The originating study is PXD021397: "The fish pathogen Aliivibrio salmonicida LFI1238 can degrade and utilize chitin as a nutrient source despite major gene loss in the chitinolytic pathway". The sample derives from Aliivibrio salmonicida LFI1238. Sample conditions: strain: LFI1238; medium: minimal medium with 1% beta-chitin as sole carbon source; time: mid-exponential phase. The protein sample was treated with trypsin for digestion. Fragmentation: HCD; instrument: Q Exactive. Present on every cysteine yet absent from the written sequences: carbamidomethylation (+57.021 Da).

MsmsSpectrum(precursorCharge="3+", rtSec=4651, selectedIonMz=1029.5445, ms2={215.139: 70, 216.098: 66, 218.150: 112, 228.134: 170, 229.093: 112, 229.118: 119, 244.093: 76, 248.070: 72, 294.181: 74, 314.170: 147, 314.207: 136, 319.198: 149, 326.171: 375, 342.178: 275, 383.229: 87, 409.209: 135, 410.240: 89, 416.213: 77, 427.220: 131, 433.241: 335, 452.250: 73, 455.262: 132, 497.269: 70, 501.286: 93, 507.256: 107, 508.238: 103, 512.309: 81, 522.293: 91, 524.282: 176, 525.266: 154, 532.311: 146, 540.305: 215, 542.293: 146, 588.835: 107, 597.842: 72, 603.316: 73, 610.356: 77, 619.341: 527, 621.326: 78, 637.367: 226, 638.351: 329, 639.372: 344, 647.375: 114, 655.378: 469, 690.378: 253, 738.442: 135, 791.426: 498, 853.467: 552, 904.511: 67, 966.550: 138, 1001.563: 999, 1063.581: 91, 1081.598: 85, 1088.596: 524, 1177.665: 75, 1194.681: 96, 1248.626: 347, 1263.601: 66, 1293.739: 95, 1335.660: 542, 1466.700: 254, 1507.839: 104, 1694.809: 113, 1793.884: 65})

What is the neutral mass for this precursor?
The expression (m/z − 1.00728) × 3 evaluates to 3085.612 Da.

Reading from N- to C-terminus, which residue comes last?
That is lysine (K).

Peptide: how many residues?
It contains 29 residues.

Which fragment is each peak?
- 218.150: y2
- 319.198: y3
- 433.241: y4
- 532.311: y5
- 619.341: y6
- 690.378: y7
- 791.426: y8
- 904.511: y9
- 1001.563: y10
- 501.286: y10++
- 1088.596: y11
- 1248.626: y12
- 1335.660: y13
- 1466.700: y14
- 1694.809: y16
- 1793.884: y17
- 314.207: b3
- 542.293: b5
- 655.378: b6
- 1081.598: b10
- 1194.681: b11
- 1293.739: b12
- 1507.839: b14
- 416.213: y4-NH3
- 410.240: b4-H2O
- 524.282: b5-H2O
- 525.266: b5-NH3
- 637.367: b6-H2O
- 638.351: b6-NH3
- 1063.581: b10-H2O
- 215.139: int. TL
- 216.098: int. NT
- 228.134: int. LN
- 229.093: int. NN
- 229.118: int. LD
- 248.070: int. SC
- 314.170: int. VVD
- 326.171: int. PLD
- 342.178: int. LNN
- 383.229: int. PITA
- 427.220: int. PLDT
- 455.262: int. ILNN
- 540.305: int. PLDTL
- 639.372: int. PLDTLV

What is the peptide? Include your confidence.
#1 SILNNLPLDTLVVDIMSCSPITASVNTAK (0.99)

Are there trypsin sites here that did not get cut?
No missed cleavages.